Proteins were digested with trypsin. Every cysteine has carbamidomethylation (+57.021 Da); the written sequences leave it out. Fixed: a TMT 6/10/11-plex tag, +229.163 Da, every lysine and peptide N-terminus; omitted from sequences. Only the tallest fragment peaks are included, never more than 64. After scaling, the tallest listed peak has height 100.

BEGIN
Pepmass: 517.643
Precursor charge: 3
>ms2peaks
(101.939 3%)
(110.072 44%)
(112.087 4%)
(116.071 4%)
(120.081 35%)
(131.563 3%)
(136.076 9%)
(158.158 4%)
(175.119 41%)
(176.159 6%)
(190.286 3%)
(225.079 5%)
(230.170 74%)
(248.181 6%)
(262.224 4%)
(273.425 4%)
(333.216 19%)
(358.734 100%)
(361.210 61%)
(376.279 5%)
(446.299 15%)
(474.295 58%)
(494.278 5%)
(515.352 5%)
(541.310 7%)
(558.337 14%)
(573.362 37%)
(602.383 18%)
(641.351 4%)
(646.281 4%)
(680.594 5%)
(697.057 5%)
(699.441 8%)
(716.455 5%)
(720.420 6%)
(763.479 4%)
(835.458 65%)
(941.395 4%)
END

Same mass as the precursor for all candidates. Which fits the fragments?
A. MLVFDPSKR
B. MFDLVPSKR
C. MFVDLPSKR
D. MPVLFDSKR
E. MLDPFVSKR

A, i.e. MLVFDPSKR. Matched b and y fragment ions: 7 for A, 5 for B, 5 for C, 2 for D and 3 for E.

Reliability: 99%
Assigned peaks: y1 175.119; y4 716.455; y4 2+ 358.734; b1 361.210; b2 474.295; b3 573.362; b5 835.458; y2-NH3 515.352; y3-NH3 602.383; a1 333.216; a2 446.299; imm R-NH3 112.087; imm F 120.081; whole tag 230.170